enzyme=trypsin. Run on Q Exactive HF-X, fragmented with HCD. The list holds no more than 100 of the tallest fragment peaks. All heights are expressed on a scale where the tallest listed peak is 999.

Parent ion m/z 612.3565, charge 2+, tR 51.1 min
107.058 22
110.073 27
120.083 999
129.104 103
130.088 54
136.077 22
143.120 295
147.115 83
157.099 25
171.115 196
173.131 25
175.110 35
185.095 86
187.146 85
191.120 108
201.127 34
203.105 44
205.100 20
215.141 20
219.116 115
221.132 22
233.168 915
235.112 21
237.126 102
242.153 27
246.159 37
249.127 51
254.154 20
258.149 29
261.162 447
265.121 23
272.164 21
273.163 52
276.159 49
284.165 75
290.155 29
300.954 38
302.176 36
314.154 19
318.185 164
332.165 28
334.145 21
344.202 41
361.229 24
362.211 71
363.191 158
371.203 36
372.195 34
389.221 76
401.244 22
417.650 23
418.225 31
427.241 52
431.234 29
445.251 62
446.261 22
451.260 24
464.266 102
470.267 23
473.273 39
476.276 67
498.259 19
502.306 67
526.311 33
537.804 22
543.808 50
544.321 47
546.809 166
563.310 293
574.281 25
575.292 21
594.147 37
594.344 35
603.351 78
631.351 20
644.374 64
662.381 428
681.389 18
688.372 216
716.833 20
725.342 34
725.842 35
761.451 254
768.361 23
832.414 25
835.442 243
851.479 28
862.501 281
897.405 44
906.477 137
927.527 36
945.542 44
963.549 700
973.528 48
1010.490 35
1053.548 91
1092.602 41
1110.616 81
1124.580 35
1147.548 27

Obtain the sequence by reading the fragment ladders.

The precursor has m/z 612.3565 and charge 2+, which gives a neutral mass of 1222.698 Da.

y series from the C-terminal end, starting value H2O + H+ (19.018):
y1 147.115: +128.097 = K
y2 276.159: +129.044 = E
y3 363.191: +87.032 = S
y4 476.276: +113.085 = L/I
y5 563.310: +87.034 = S
y6 662.381: +99.071 = V
y7 761.451: +99.070 = V
y8 862.501: +101.050 = T
y9 963.549: +101.048 = T
y10 1110.616: +147.067 = F
Remaining mass between the last y ion and MH+: 113.09 = L/I

b fragments, read from the N-terminus, starting with one proton (1.007):
b2 261.162: +260.155 = a gap consistent with F + L/I
b3 362.211: +101.049 = T

The matched sequence, LFTTVVSLSEK, has a theoretical mass of 1222.681 Da. Note that the steps do not separate L from I.

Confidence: 0.99
Ion assignments: immonium F at 120.08, y1-H2O at 129.10, y1-NH3 at 130.09, y1 at 147.12, int(TV-CO) at 173.13, int(TT-CO) at 175.11, int(TT-H2O) at 185.10, int(TV) at 201.13, int(TT) at 203.11, int(FT-CO) at 221.13, a2 at 233.17, int(FT) at 249.13, y2-H2O at 258.15, b2 at 261.16, y2 at 276.16, int(TTV-H2O) at 284.17, int(TTV) at 302.18, b3-H2O at 344.20, b3 at 362.21, y3 at 363.19, int(TTVV) at 401.24, b4-H2O at 445.25, y9-H2O++ at 473.27, y4 at 476.28, b5-H2O at 544.32, y10-H2O++ at 546.81, y5 at 563.31, parent-H2O++ at 603.35, y6-H2O at 644.37, y6 at 662.38, y7 at 761.45, y8 at 862.50, y9-H2O at 945.54, y9 at 963.55, y10-H2O at 1092.60, y10 at 1110.62
Apparently also in the isolation window: GITINTSHIEYETEAR, 3+, precursor 611.98. Ions: b2 at 171.12, y2 at 246.16, b3 at 272.16, y6 at 768.36, y7 at 897.41, y8 at 1010.49, y9 at 1147.55